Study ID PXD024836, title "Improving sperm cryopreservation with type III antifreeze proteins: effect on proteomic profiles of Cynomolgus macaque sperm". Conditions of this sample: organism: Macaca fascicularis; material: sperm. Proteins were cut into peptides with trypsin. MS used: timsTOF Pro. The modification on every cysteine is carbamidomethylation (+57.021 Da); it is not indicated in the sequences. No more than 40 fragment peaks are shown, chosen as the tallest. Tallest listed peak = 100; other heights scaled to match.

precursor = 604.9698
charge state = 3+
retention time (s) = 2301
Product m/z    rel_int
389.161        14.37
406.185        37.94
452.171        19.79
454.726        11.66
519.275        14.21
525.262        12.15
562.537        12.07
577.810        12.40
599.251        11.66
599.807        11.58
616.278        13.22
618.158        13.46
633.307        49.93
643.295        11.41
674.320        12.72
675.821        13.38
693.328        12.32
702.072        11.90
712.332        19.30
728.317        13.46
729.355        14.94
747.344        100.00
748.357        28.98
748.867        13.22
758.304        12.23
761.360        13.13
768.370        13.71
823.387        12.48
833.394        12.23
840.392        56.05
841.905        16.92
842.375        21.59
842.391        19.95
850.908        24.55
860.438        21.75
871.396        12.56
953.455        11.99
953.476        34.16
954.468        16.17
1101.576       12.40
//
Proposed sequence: LFGQHEQLLNNLCAR
Probability: 0.99
Modifications: only the fixed ones
Chemical formula: C78H125N25O23S
Calculated monoisotopic mass: 1811.9101 Da
Precursor error: -12.4 ppm
Explained intensity: 59%
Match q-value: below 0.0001
Observed mass: 1811.888 Da
Peak assignments: 747.344 = y6, 840.392 = b7, 633.307 = y5, 406.185 = y3, 953.476 = b8, 748.357 = y12^2, 860.438 = y7, 712.332 = b6, 841.905 = y14-17^2, 389.161 = y3-17, 519.275 = y4, 768.370 = y13-17^2, 675.821 = y11-17^2, 616.278 = y5-17, 823.387 = b7-17, 1101.576 = y9, 525.262 = b9-17^2